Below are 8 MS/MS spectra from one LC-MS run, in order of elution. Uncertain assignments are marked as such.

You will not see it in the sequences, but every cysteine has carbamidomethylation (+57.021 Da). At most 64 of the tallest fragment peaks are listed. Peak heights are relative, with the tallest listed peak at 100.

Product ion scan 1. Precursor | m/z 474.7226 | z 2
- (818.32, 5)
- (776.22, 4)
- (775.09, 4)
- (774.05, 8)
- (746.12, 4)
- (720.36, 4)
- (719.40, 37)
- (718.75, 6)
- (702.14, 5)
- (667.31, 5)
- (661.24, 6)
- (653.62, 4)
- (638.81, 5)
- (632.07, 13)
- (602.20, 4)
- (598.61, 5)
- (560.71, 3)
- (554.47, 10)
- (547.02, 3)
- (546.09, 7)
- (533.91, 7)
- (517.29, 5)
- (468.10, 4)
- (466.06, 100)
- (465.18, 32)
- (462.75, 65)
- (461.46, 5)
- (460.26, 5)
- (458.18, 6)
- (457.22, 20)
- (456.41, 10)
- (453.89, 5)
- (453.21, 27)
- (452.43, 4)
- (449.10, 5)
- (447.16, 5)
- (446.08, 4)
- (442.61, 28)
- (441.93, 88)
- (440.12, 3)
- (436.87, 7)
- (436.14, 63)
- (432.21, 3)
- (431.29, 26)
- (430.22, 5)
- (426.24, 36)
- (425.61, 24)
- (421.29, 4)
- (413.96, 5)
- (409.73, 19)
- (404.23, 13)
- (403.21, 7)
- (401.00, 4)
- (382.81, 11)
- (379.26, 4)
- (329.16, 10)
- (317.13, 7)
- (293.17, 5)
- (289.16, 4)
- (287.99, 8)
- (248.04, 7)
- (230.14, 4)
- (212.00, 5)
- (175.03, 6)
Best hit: (+43.01)-SVSDNDIR
Confidence: likely
Matched peaks: 175.03 is y1, 287.99 is y2, 403.21 is y3, 632.07 is y5, 719.40 is y6, 818.32 is y7, 409.73 is y7++, 317.13 is b3, 546.09 is b5, 661.24 is b6, 774.05 is b7, 702.14 is y6-NH3, 212.00 is b2-H2O, 413.96 is b4-H2O, 466.06 is p-H2O++, 547.02 is b5 13C, 720.36 is y6 13C, 775.09 is b7 13C

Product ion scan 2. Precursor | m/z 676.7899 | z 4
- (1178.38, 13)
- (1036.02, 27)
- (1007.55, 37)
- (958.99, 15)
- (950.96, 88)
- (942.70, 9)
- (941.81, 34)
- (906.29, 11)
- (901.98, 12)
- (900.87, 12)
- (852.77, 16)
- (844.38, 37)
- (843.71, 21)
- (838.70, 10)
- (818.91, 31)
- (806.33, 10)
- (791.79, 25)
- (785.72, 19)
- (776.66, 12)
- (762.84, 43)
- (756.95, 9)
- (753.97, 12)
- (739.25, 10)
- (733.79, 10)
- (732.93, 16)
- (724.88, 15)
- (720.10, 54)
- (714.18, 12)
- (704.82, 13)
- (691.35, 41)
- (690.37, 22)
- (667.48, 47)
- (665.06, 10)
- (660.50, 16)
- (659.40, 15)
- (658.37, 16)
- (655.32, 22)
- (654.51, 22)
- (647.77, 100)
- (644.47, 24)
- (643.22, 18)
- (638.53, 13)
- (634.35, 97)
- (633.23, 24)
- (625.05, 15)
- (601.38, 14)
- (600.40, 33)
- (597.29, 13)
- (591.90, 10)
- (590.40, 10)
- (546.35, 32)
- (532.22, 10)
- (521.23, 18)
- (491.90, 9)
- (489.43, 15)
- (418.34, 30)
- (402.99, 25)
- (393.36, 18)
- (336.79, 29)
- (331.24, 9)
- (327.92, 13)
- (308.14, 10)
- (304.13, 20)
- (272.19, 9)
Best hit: GPPDFSS(+79.97)DEEREPT(+79.97)PVLGSGASVGR picked at isotope +1
Confidence: possible
Lower-ranked matches: GPPDFS(+79.97)S(+79.97)DEEREPTPVLGSGASVGR picked at isotope +1 (unlikely); GPPDFS(+79.97)SDEEREPT(+79.97)PVLGSGASVGR picked at isotope +1 (unlikely)
Matched peaks (first sequence): 331.24 is y3, 418.34 is y4, 489.43 is y5, 546.35 is y6, 633.23 is y7, 690.37 is y8, 714.18 is b12++, 950.96 is b16++, 1007.55 is b17++, 1036.02 is b18++, 732.93 is y15-H3PO4++, 600.40 is b11-H3PO4++, 665.06 is b12-H3PO4++, 852.77 is b14++ or b15-H3PO4++

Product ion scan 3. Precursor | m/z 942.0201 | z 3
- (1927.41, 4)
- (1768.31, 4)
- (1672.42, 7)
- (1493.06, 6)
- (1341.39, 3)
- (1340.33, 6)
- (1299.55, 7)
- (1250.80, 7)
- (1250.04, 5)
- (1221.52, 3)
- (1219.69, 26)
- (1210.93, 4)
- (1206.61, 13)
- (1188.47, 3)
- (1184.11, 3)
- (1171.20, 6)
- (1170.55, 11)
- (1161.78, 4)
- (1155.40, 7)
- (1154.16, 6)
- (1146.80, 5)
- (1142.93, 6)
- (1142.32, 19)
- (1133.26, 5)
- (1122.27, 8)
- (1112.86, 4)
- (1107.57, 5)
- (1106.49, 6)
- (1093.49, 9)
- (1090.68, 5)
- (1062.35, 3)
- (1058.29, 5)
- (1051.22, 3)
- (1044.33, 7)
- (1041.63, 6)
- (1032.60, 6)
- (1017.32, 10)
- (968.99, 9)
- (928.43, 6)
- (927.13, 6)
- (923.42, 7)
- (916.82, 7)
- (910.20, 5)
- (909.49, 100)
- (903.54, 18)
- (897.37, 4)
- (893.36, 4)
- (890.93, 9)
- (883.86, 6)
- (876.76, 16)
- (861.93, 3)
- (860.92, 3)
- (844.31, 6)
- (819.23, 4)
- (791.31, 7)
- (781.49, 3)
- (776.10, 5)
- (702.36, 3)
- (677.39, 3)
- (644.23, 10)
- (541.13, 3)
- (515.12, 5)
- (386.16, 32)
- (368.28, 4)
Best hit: LLWKPSGDFT(+79.97)DS(+79.97)ES(+79.97)DDFEEPGGR
Confidence: likely
Lower-ranked matches: LLWKPS(+79.97)GDFTDS(+79.97)ES(+79.97)DDFEEPGGR (unlikely); LLWKPS(+79.97)GDFT(+79.97)DSES(+79.97)DDFEEPGGR (unlikely)
Matched peaks (first sequence): 386.16 is y4, 515.12 is y5, 644.23 is y6, 791.31 is y7, 1188.47 is y10, 890.93 is y14++, 1927.41 is y15, 1142.32 is y19++, 1206.61 is y20++, 541.13 is b4, 897.37 is b8, 1017.32 is b16++, 1155.40 is b18++, 1093.49 is y19-H3PO4++, 893.36 is b14-H2O++, 1106.49 is b18-H3PO4++, 1210.93 is b19-H2O++, 1170.55 is y10-H2O or b19-H3PO4++, 1219.69 is b20-H3PO4++ or b19++, 909.49 is p-H3PO4+++

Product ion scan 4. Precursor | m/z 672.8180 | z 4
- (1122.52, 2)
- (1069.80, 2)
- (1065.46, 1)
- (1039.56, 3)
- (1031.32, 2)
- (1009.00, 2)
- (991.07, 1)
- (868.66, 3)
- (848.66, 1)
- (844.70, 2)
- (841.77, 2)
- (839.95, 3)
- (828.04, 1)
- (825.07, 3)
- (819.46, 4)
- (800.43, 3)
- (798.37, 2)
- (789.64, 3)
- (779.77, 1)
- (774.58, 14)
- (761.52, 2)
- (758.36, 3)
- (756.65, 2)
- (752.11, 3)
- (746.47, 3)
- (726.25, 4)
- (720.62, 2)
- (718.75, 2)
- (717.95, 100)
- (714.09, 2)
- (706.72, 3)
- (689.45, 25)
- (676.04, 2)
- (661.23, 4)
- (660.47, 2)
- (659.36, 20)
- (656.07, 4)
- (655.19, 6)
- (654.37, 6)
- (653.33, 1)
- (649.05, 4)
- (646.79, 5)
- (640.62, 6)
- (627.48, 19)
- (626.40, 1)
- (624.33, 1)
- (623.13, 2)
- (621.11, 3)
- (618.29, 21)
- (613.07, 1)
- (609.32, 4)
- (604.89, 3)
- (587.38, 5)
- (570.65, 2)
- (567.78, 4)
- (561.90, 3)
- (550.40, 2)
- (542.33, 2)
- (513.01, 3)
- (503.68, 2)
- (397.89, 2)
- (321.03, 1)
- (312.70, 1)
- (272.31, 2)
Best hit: GLNLDGTPALSTLGGFS(+79.97)PASKPSS(+79.97)PR picked at isotope +1
Confidence: likely
Lower-ranked matches: GLNLDGTPALSTLGGFS(+79.97)PASKPS(+79.97)SPR picked at isotope +1 (unlikely)
Matched peaks (first sequence): 623.13 is y5, 587.38 is y10++, 689.45 is y12++, 717.95 is y13++, 774.58 is y14++, 825.07 is y15++, 868.66 is y16++, 1009.00 is y19++, 1039.56 is b11, 627.48 is b13++, 819.46 is y16-H3PO4++, 654.37 is b7-NH3, 1122.52 is b12-H2O, 618.29 is b13-H2O++

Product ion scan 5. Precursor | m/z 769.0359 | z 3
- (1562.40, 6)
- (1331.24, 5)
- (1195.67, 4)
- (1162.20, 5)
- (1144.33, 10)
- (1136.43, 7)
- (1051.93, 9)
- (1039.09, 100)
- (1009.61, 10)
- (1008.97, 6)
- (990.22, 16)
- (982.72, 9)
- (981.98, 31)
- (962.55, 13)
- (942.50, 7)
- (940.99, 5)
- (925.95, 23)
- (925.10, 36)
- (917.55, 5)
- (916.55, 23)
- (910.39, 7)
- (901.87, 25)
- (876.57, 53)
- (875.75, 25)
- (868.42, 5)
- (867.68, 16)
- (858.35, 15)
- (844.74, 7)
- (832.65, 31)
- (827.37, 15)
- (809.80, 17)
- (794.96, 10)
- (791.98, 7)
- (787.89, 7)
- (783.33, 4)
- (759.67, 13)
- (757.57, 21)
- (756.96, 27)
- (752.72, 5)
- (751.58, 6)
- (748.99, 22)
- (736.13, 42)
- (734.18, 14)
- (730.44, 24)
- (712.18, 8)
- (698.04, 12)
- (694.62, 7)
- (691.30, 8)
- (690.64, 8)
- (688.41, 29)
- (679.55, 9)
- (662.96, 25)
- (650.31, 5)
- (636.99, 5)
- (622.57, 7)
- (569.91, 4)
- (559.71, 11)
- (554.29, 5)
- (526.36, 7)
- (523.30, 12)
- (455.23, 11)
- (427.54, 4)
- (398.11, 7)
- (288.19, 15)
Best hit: NLNLVSS(+79.97)TAS(+79.97)IKDLADVDLR picked at isotope +1
Confidence: likely
Lower-ranked matches: NLNLVS(+79.97)STAS(+79.97)IKDLADVDLR picked at isotope +1 (unlikely); NLNLVSS(+79.97)T(+79.97)ASIKDLADVDLR picked at isotope +1 (unlikely)
Matched peaks (first sequence): 288.19 is y2, 688.41 is y6, 916.55 is y8, 662.96 is y11++, 748.99 is y13++, 832.65 is y14++, 875.75 is y15++, 925.10 is y16++, 981.98 is y17++, 1039.09 is y18++, 455.23 is b4, 554.29 is b5, 844.74 is b15++, 901.87 is b16++, 1008.97 is b18++, 990.22 is y18-H3PO4++, 962.55 is b9-H2O, 942.50 is b17-H2O++, 526.36 is a5, 736.13 is p-H3PO4+++, 917.55 is y8 13C

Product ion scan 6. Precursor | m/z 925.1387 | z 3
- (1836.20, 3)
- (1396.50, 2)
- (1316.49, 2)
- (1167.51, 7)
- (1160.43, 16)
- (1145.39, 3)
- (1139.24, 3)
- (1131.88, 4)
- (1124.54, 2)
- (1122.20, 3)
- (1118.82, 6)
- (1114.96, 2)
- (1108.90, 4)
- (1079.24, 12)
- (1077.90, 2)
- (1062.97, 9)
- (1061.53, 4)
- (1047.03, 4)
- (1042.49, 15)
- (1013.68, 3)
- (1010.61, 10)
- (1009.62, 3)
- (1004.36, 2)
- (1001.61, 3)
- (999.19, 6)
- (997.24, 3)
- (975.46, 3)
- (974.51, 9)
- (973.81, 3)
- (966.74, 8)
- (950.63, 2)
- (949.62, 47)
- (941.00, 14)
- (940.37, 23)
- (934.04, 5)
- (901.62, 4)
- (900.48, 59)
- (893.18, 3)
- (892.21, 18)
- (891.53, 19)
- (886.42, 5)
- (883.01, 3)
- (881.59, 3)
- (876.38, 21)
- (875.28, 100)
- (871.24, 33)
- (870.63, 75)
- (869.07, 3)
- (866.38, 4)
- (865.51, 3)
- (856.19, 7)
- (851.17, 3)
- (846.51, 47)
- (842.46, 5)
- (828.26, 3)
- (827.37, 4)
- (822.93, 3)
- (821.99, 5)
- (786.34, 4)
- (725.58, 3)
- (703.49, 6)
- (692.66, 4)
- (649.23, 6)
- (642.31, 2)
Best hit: GILIS(+79.97)PAKSPPIDLTQSVPEPLS(+79.97)PR picked at isotope +1
Confidence: likely
Lower-ranked matches: GILISPAKS(+79.97)PPIDLTQSVPEPLS(+79.97)PR picked at isotope +1 (unlikely)
Matched peaks (first sequence): 649.23 is y5, 875.28 is y7, 974.51 is y8, 1061.53 is y9, 949.62 is b18++, 1062.97 is b20++, 1167.51 is b22++, 842.46 is b8-H2O, 1124.54 is b11-NH3, 851.17 is b17-H3PO4++, 940.37 is b18-H2O++, 1013.68 is b20-H3PO4++, 1118.82 is b22-H3PO4++, 892.21 is p-H3PO4+++, 975.46 is y8 13C

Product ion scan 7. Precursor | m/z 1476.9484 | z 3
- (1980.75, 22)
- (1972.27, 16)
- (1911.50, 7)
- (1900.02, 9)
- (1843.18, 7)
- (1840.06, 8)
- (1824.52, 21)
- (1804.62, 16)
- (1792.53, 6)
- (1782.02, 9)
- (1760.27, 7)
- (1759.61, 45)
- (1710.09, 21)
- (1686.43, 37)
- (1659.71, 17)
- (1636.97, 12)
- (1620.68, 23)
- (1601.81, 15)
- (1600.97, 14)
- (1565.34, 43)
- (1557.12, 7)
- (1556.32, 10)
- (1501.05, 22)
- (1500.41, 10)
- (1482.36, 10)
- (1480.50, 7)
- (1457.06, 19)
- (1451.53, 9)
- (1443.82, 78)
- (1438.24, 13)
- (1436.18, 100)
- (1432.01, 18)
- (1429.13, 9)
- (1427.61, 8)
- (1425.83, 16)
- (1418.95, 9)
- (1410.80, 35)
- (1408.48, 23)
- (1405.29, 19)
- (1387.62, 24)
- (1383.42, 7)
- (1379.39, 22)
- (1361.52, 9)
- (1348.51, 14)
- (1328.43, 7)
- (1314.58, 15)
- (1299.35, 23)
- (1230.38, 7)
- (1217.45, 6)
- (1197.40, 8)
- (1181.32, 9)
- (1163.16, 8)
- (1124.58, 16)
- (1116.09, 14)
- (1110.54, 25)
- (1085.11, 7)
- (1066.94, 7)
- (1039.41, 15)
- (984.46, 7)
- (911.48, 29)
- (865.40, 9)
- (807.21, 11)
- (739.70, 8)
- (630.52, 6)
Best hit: TS(+79.97)ESS(+79.97)EEFLEEEPEQGVIDFEDESGDKDAQPALETQPR picked at isotope +1
Confidence: unlikely
Lower-ranked matches: TS(+79.97)ES(+79.97)SEEFLEEEPEQGVIDFEDESGDKDAQPALETQPR picked at isotope +1 (unlikely); TSES(+79.97)S(+79.97)EEFLEEEPEQGVIDFEDESGDKDAQPALETQPR picked at isotope +1 (unlikely); T(+79.97)SESS(+79.97)EEFLEEEPEQGVIDFEDESGDKDAQPALETQPR picked at isotope +1 (unlikely)
Matched peaks (first sequence): 630.52 is y5, 911.48 is y8, 1039.41 is y9, 1110.54 is y10, 807.21 is y15++, 1066.94 is y19++, 1181.32 is y21++, 1230.38 is y22++, 1436.18 is y26++, 1501.05 is y27++, 1565.34 is y28++, 1686.43 is y30++, 1760.27 is y31++, 1824.52 is y32++, 1972.27 is y34++, 1299.35 is b10, 1911.50 is b15, 1408.48 is b23++, 1480.50 is b25++, 1659.71 is b28++, 1843.18 is b32++, 1900.02 is b33++, 1620.68 is y29-H2O++, 1432.01 is b25-H3PO4++, 1710.09 is b30-H3PO4++, 1124.58 is y20++ or y30+++, 1387.62 is y25++ or y36+++, 1556.32 is y28-H2O++ or b13-H3PO4, 1443.82 is p-H3PO4+++

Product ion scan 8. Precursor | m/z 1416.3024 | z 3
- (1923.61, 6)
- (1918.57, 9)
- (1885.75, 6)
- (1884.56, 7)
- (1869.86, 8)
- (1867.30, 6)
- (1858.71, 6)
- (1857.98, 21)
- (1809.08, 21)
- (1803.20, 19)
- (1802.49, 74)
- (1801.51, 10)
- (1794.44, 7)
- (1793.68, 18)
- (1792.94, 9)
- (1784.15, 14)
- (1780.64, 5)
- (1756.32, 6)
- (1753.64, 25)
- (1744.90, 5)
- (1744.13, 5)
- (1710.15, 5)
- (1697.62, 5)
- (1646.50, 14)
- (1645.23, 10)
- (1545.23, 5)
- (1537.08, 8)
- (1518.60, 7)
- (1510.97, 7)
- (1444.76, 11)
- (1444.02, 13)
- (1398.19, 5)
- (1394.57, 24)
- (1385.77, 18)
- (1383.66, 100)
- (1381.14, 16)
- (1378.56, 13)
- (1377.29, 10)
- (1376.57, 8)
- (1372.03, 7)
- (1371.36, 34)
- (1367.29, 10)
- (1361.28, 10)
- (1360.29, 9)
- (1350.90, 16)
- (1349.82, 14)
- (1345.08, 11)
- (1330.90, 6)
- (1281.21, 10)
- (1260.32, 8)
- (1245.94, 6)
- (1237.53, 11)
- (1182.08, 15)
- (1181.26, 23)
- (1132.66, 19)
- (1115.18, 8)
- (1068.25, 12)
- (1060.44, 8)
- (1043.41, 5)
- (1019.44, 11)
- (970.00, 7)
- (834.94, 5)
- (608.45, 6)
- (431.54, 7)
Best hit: SISLLEPSESESTPEAGGLPEVFS(+79.97)S(+79.97)DEEPLHPFSQ(+0.98)LSR picked at isotope +1
Confidence: unlikely
Lower-ranked matches: SISLLEPSESESTPEAGGLPEVFS(+79.97)SDEEPLHPFSQLS(+79.97)R picked at isotope +2 (unlikely); SISLLEPSESESTPEAGGLPEVFS(+79.97)SDEEPLHPFS(+79.97)QLSR picked at isotope +2 (unlikely); SISLLEPSESESTPEAGGLPEVFSS(+79.97)DEEPLHPFSQLS(+79.97)R picked at isotope +2 (unlikely)
Matched peaks (first sequence): 1181.26 is y19++, 1330.90 is y23++, 1444.02 is y25++, 1710.15 is y30++, 1802.49 is y32++, 1923.61 is y34++, 1043.41 is b10, 970.00 is y16-H3PO4++, 1132.66 is y19-H3PO4++, 1245.94 is y22-H3PO4++, 1857.98 is y33-H2O++, 1394.57 is b26-H2O++ or y25-H3PO4++, 1753.64 is y31++ or y32-H3PO4++, 1383.66 is p-H3PO4+++

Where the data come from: Species of origin: Mus musculus. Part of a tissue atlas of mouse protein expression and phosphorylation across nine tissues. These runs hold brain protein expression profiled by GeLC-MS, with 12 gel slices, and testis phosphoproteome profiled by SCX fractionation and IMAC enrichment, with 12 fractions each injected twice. Conditions of this sample: run type: fraction series; material: testis; extract: phosphopeptides, SCX-IMAC enrichment; fraction: 4. The digesting enzyme was trypsin. The instrument in this experiment was LTQ Orbitrap; ions were fragmented by CID. Low-resolution MS/MS; allow 0.5 m/z on fragment masses.